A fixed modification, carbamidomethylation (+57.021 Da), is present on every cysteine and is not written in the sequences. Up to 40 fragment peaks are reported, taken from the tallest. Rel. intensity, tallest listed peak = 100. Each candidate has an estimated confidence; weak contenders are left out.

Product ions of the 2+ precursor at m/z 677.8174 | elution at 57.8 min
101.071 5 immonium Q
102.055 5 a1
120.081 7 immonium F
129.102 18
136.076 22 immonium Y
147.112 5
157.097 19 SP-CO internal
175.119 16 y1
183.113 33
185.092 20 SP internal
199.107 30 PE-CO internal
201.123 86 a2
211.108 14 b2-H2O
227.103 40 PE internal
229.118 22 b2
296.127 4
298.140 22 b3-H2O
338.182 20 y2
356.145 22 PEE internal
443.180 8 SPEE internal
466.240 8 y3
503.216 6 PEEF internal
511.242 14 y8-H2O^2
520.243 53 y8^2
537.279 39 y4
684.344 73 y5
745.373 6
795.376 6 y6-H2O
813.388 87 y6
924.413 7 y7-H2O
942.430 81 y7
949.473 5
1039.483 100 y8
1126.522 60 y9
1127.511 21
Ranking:
  EVSPEEFAQYR (prob. 99%)
Mods: none | Chemical formula: C60H87N15O21 | Monoisotopic mass: 1353.6201 Da | Mass error: +0.1 ppm | Matched intensity: 91% | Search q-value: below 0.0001 | Protein: ATP-dependent Clp protease ATP-binding subunit (IGS65_003420, A0AAX1K4C1) | Residues: 40-50 | Neutral mass: 1353.620 Da | Stretches of unproven order: E1-V2

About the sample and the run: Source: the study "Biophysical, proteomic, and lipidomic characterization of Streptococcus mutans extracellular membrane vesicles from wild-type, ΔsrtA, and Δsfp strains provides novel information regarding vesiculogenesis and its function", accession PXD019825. This sample is of Streptococcus mutans serotype C origin. Recorded for this sample: material: cytoplasmic membrane; medium: Terleckyj defined medium; genotype: srtA deletion. Digestion of the proteins employed trypsin. Mass spectrometer: Q Exactive HF.